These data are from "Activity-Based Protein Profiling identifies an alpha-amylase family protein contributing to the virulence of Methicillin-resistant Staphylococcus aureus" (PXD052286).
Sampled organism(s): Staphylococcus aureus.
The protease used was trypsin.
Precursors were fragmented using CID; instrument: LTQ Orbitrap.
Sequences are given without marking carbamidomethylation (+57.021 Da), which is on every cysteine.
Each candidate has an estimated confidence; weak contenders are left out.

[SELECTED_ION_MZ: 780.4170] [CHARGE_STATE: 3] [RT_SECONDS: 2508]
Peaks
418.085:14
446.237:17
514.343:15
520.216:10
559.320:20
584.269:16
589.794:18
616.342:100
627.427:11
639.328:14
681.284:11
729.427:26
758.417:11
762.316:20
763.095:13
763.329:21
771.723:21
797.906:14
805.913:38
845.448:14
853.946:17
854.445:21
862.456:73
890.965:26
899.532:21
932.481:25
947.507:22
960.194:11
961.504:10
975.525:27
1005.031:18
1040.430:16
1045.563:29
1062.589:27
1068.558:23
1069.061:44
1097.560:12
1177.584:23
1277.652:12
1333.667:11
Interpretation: HINITLENNEVYGLLGINGAGK
Posterior probability: 90%
Mods: none | Formula: C103H167N29O33 | Monoisotopic mass: 2338.2281 Da | Precursor mass error: +0.5 ppm | Bond coverage: 8 of 21 | Neutral mass: 2338.229 Da | Stretches of unproven order: H1-E10, G13-L14, N18-A20, G21-K22
Assigned peaks: 446.237 -> y5; 559.320 -> y6; 616.342 -> y7; 729.427 -> y8; 899.532 -> y10; 1062.589 -> y11; 589.794 -> b10^2; 1277.652 -> b11; 639.328 -> b11^2; 805.913 -> b14^2; 862.456 -> b15^2; 890.965 -> b16^2; 947.507 -> b17^2; 1068.558 -> b20^2; 1045.563 -> y11-17; 853.946 -> b15-17^2; 854.445 -> b15-17^2 isotope; 1069.061 -> b20^2 isotope